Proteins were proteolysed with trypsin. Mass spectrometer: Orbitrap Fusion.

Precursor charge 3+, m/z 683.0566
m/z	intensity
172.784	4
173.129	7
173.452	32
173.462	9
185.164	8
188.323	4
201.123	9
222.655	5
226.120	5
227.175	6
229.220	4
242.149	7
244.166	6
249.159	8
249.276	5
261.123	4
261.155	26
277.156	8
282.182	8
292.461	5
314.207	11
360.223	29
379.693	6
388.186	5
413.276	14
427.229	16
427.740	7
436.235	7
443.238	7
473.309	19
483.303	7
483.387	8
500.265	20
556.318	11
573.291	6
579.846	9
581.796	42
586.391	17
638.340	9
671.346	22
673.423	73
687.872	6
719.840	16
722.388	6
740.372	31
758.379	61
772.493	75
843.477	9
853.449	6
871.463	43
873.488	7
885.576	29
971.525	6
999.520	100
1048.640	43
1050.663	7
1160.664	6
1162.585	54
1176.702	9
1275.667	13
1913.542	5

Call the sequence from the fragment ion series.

In neutral form, the 3+ precursor at m/z 683.0566 has a mass of 2046.148 Da.

y series (read from the C-terminus; start 19.018, water plus a proton):
y2 261.155: +242.137 = possibly E + L/I, or K + N
y3 360.223: +99.068 = V
y4 473.309: +113.086 = L/I
y5 586.391: +113.082 = L/I
y6 673.423: +87.032 = S
y7 772.493: +99.070 = V
y8 885.576: +113.083 = L/I
y9 1048.640: +163.064 = Y
y10 1176.702: +128.062 = Q
Intact peptide (MH+) less the final y ion: 870.45 = residues left unassigned

Starting from a proton (1.007), the b series reads from the N-terminus:
b? 443.238: +442.231 = residues left unassigned
b? 556.318: +113.080 = L/I
b? 671.346: +115.028 = D
b? 758.379: +87.033 = S
b? 871.463: +113.084 = L/I
b? 999.520: +128.057 = Q
b? 1162.585: +163.065 = Y
b? 1275.667: +113.082 = L/I

Partial sequence: (442.231 Da)LDSLQYLVSLLV(242.137 Da). L stands for leucine or isoleucine, which have the same mass.

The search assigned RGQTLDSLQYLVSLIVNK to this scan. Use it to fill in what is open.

Gap 442.231 -> RGQT (442.229)
Gap 242.137 -> NK (242.138)
The peptide's calculated mass is 2046.147 Da.

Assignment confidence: 99%
Fragment matches: y2 (261.16) | y3 (360.22) | y4 (473.31) | y5 (586.39) | y6 (673.42) | y7 (772.49) | y8 (885.58) | y9 (1048.64) | y10 (1176.70) | b4 (443.24) | b5 (556.32) | b6 (671.35) | b7 (758.38) | b7++ (379.69) | b8 (871.46) | b8++ (436.24) | b9 (999.52) | b9++ (500.27) | b10 (1162.59) | b10++ (581.80) | b11 (1275.67) | b11++ (638.34) | b12++ (687.87) | y10-H2O++ (579.85) | b7-H2O (740.37) | b8-H2O (853.45) | b8-H2O++ (427.23) | b13-H2O++ (722.39) | a9 (971.53) | internal SL-CO (173.13) | internal SL (201.12) | internal LI (227.18) | internal LQ (242.15) | internal YL-CO (249.16) | internal YL (277.16) | internal SLI (314.21) | internal LVSL (413.28)